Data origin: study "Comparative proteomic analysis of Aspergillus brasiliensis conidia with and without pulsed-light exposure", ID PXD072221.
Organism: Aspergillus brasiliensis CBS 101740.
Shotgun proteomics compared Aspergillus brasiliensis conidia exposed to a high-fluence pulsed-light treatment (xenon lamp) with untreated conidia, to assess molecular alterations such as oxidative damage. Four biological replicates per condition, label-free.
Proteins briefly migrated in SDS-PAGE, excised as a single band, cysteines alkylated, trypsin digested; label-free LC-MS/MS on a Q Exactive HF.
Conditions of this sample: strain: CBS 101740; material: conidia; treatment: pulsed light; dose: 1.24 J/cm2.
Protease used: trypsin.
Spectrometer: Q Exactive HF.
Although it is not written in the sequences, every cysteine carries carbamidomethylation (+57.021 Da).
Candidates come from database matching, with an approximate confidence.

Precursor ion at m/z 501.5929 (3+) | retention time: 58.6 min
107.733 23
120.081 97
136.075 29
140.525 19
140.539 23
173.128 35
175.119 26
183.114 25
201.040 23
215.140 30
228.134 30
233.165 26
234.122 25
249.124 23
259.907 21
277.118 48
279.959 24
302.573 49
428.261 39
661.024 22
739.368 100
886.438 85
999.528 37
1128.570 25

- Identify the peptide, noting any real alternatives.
  * LNFELFGSYEKR	very strong

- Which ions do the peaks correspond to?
  y6 at 739.368; immonium F at 120.081; y7 at 886.438; int. FE at 277.118; y8 at 999.528; b2 at 228.134; immonium Y at 136.075; y1 at 175.119; y9 at 1128.570; int. FE-CO at 249.124

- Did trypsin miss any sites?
  No cut occurred after K11, so the count is 1.

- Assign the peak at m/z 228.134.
  The ion b2 gives the peak at m/z 228.134; it corresponds to the first 2 residues (LN), charge 1+.

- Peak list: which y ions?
  y1, y6, y7, y8 and y9.

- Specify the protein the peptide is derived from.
  Uncharacterized protein (ASPBRDRAFT_193969, A0A1L9UUE7), residues 561 to 572.